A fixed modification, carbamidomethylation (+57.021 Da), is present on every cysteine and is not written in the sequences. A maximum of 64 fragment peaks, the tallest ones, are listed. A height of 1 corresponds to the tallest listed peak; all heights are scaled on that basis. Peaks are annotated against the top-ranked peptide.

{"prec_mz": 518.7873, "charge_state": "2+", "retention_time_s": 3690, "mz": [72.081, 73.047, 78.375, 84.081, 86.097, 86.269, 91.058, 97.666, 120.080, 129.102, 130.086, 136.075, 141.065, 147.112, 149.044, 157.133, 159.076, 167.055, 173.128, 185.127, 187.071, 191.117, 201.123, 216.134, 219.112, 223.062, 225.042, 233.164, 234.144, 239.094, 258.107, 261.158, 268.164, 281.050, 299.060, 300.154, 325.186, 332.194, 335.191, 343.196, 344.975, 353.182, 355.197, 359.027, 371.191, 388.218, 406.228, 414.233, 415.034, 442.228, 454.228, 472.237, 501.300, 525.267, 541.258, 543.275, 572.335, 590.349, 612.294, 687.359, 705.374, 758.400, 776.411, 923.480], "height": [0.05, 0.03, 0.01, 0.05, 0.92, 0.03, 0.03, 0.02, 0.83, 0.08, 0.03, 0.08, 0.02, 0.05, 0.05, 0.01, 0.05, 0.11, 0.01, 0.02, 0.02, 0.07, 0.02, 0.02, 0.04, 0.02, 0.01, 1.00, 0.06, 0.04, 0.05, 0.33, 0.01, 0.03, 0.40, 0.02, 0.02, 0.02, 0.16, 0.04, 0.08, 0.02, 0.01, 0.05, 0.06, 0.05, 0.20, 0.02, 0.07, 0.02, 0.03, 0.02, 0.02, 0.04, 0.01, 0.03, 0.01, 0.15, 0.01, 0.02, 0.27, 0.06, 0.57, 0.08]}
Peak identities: imm K-NH3 84.081, imm L/I 86.097, imm F 120.080, y1-H2O 129.102, y1-NH3 130.086, y1 147.112, internal AI-CO 157.133, internal AD-CO 159.076, internal AI 185.127, internal AD 187.071, internal FA-CO 191.117, y2-H2O 216.134, internal FA 219.112, a2 233.164, y2 234.144, internal ADA 258.107, b2 261.158, internal DAI 300.154, b3 332.194, y3 335.191, internal ADAI 371.191, y4-H2O 388.218, y4 406.228, y5-H2O 501.300, y6-H2O 572.335, y6 590.349, y7-H2O 687.359, y7 705.374, y8-H2O 758.400, y8 776.411, y9 923.480
Candidate peptides:
1. IFADAIATSK (prob. 50%)
2. LFADAIATSK (prob. 50%)
These differ only by I and L, which have the same mass.

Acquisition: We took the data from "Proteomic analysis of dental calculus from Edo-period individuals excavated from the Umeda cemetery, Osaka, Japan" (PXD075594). Sample details: organism: Homo sapiens; material: dental calculus (archaeological). Enzymatic digestion was performed using trypsin. The fragmentation method was HCD, and the measurements were made on Q Exactive Plus.